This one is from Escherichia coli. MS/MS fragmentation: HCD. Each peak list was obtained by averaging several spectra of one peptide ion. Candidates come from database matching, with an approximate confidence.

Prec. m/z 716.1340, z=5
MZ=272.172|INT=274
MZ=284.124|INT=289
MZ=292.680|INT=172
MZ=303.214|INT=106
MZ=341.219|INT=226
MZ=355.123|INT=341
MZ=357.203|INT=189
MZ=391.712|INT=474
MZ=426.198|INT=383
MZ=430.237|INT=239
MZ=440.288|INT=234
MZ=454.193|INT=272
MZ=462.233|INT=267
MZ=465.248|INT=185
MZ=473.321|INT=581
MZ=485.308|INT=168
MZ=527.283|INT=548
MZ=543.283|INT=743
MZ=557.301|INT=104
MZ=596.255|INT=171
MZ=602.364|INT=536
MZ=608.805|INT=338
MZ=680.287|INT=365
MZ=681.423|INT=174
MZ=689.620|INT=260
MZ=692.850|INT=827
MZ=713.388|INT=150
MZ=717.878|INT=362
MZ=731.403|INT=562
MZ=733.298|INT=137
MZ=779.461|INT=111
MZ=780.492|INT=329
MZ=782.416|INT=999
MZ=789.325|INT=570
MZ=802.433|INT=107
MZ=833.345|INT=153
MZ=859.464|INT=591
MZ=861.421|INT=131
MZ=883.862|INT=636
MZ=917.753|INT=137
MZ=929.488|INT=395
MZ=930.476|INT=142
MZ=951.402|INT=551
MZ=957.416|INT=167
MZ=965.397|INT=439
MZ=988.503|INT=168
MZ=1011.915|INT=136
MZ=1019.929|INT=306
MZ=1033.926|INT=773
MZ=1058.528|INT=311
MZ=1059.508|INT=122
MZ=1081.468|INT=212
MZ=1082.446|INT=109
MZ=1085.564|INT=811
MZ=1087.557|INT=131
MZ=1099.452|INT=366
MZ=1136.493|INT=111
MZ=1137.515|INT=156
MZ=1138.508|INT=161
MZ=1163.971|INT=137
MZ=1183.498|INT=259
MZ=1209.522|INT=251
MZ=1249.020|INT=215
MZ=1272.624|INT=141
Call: QENVYYYITTLNENYHM(ox)PAMPEGAEEGIRK
Certainty: 85%
PTMs: oxidation on M17
Formula: C157H234N40O52S2
Calculated monoisotopic mass: 3575.6337 Da
Share of listed intensity explained: 39%
Bond coverage: 10 of 29
Organism: Escherichia coli
Residues the ladder does not order: Q1-M17, P18-A19, G27-I28, R29-K30
Annotation: 284.124 int(PEG), 292.680 y5-H2O 2+, 303.214 y2, 355.123 b3-NH3, 357.203 y6-H2O 2+, 426.198 int(VYY), 430.237 y8 2+, 454.193 b4-NH3, 462.233 y13 3+, 473.321 y4, 543.283 y10 2+, 602.364 y5, 608.805 y11 2+, 692.850 y13 2+, 713.388 y6-H2O, 731.403 y6, 802.433 y7, 859.464 y8, 988.503 y9, 1085.564 y10, 1136.493 b18-H2O 2+